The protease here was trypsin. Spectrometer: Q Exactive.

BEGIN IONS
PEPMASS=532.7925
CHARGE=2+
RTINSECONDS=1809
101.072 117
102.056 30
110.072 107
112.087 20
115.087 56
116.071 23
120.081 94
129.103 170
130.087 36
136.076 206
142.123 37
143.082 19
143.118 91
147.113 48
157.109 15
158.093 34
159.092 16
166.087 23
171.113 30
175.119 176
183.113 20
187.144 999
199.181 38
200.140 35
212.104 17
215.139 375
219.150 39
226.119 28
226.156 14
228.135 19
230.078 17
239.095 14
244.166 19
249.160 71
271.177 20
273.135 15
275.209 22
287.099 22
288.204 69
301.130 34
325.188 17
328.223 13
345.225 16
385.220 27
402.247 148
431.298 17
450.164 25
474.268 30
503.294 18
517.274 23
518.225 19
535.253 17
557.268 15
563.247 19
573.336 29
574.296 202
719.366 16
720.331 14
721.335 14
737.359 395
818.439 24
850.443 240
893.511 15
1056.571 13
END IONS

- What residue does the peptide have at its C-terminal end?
  R (arginine).

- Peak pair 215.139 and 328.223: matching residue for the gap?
  The separation is 113.084, consistent with leucine or isoleucine (L/I) at residue mass 113.084.

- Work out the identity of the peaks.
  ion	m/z
imm. E	102.056
imm. R-NH3	112.087
imm. Y	136.076
y1-H2O	157.109
y1-NH3	158.093
y1	175.119
a2	187.144
b2	215.139
b3	328.223
y4	517.274
y5-NH3	557.268
y5	574.296
y6-NH3	720.331
y6	737.359
y7	850.443

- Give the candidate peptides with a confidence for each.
  #1 TLIYGVNER (almost certain)

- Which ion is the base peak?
  Peak m/z 187.144 -> a2: the first 2 residues (TL), charge 1+, minus CO.

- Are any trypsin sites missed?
  Missed cleavages: none.

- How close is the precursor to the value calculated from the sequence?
  m/z calculated: 532.7904. Resulting error: +4.0 ppm.